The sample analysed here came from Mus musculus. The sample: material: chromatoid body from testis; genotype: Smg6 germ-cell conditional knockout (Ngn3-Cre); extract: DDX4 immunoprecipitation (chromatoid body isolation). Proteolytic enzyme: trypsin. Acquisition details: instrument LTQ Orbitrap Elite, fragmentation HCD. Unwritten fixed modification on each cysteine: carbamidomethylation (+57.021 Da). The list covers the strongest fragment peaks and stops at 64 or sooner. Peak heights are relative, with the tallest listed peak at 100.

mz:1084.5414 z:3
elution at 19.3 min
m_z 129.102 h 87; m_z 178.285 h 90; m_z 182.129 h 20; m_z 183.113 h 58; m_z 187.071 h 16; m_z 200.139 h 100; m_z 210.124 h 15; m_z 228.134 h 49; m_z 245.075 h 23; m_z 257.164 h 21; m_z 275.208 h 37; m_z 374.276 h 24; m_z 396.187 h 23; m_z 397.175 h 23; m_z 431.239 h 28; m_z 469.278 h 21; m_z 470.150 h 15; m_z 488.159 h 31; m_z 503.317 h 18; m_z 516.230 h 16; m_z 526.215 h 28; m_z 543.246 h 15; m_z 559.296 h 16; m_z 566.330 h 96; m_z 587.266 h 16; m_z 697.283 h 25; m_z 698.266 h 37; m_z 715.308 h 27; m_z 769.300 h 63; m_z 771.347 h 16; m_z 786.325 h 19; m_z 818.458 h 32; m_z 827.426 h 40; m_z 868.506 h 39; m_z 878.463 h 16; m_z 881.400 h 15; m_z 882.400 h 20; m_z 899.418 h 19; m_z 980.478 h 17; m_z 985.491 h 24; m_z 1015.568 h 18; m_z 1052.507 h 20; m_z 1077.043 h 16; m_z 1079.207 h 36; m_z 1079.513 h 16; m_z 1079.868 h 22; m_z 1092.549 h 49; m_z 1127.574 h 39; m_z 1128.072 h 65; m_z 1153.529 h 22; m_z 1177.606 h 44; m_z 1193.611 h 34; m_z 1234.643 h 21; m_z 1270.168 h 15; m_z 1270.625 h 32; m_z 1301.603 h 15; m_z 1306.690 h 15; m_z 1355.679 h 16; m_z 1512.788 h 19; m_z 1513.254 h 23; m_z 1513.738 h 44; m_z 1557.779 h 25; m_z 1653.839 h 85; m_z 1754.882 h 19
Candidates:
1) QVADEGDALVAGGVSQTPSYLSCKSEVEVKK, 90%
Modifications: only the fixed ones | Theoretical neutral mass: 3250.6027 Da | Bonds covered: 14 of 30 | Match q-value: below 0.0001
Identified fragments:
y1-H2O+	129.102
internal-AD	187.071
a2+	200.139
b2-H2O+	210.124
b2+	228.134
internal-DE	245.075
y2+	275.208
y3+	374.276
b4-H2O+	396.187
b4-NH3+	397.175
y4+	503.317
b5-NH3+	526.215
b5+	543.246
b7-H2O+	697.283
b7-NH3+	698.266
b8-NH3+	769.300
b8+	786.325
y7+	818.458
y14++	827.426
b9-H2O+	881.400
b9-NH3+	882.400
b9+	899.418
b10-H2O+	980.478
y17++	985.491
b11-NH3+	1052.507
y21++	1127.574
y21++ isotope	1128.072
y10+	1193.611
y11+	1306.690
y14+	1653.839
y15+	1754.882